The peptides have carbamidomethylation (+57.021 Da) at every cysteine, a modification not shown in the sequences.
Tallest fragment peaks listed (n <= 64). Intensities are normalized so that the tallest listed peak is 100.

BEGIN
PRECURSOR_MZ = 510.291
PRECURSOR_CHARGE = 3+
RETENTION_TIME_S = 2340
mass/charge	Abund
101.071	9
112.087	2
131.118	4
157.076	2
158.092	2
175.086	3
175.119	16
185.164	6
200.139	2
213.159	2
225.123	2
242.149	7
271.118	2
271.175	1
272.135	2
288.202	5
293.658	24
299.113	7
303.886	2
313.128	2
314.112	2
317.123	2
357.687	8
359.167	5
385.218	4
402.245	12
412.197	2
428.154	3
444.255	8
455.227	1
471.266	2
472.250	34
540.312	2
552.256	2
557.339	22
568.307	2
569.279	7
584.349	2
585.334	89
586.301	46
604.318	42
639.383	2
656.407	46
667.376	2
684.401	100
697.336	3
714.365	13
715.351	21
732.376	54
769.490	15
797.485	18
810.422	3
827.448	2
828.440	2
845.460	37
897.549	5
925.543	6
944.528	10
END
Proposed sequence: RDSLLVIQW(+15.99)NIR, 90%
Modified residues: oxidation on W9 | Elemental formula: C68H113N21O19 | Calculated mass: 1527.8522 Da | Explained intensity: 80% | Bond coverage: 10 of 11 | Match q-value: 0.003 | Protein match: Myosin-7 (MYH7, P12883) | Protein positions: 808-819 | Taxon: Homo sapiens | Neutral mass: 1527.851 Da | Residues the ladder does not order: R1-D2
Peak assignments: 101.071 [Imm-Q], 112.087 [Imm-R-17], 158.092 [y1-17], 175.119 [y1], 185.164 [int. LV-28], 213.159 [int. LV], 242.149 [int. IQ], 271.175 [y2-17], 272.135 [b2], 288.202 [y2], 317.123 [int. W(+15.99)N], 359.167 [b3], 385.218 [y3-17], 402.245 [y3], 444.255 [a4], 455.227 [b4-17], 472.250 [b4], 557.339 [a5], 568.307 [b5-17], 585.334 [b5], 604.318 [y4], 656.407 [a6], 667.376 [b6-17], 684.401 [b6], 715.351 [y5-17], 732.376 [y5], 769.490 [a7], 797.485 [b7], 828.440 [y6-17], 845.460 [y6], 897.549 [a8], 925.543 [b8], 944.528 [y7]

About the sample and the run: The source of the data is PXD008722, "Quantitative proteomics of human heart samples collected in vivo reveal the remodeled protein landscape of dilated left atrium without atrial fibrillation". Species: Homo sapiens. Sample details: material: right atrium biopsy; clinical group: mitral valve regurgitation; fraction: 2. The sample was digested using trypsin. Tandem mass spectra were obtained on Q Exactive by means of HCD fragmentation.